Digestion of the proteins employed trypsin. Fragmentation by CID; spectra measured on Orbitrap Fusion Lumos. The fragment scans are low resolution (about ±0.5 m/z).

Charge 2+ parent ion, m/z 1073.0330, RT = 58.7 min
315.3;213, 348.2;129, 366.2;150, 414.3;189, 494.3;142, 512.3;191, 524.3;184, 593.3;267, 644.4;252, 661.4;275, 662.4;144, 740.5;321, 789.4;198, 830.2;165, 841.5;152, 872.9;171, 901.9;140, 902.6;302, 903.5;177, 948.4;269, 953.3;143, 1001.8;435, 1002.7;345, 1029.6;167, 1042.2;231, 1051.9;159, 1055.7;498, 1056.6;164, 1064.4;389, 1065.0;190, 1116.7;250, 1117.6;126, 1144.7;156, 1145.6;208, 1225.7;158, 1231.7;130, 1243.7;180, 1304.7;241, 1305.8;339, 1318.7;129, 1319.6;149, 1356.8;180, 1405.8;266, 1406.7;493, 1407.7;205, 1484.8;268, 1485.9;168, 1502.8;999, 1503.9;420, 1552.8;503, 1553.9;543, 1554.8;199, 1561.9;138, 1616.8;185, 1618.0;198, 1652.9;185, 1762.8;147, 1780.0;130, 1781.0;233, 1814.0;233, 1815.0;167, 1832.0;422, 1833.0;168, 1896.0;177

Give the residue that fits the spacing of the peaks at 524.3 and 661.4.
The gap is 137.1, which matches histidine (H), residue mass 137.1.

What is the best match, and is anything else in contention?
HLDQVFTGMDVLQHTTFR
Match probability: 99%
Other possibilities: n/a

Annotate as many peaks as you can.
524.3 [y4]; 661.4 [y5]; 789.4 [y6]; 902.6 [y7]; 1001.8 [y8]; 1116.7 [y9]; 1304.7 [y11]; 1405.8 [y12]; 1552.8 [y13]; 1780.0 [y15]; 366.2 [b3]; 494.3 [b4]; 593.3 [b5]; 740.5 [b6]; 841.5 [b7]; 1029.6 [b9]; 1144.7 [b10]; 1243.7 [b11]; 1356.8 [b12]; 1484.8 [b13]; 644.4 [y5-NH3]; 1762.8 [y15-NH3]; 348.2 [b3-H2O]; 1225.7 [b11-H2O]; 1064.4 [precursor-H2O(2+)]; 662.4 [y5+i]; 903.5 [y7+i]; 1002.7 [y8+i]; 1117.6 [y9+i]; 1485.9 [b13+i]; 1553.9 [y13+i]

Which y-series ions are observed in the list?
y4, y5, y6, y7, y8, y9, y11, y12, y13 and y15.

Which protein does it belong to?
Polyphosphate kinase (ppk, U1FC90), residues 221 to 238.

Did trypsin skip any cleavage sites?
No missed sites.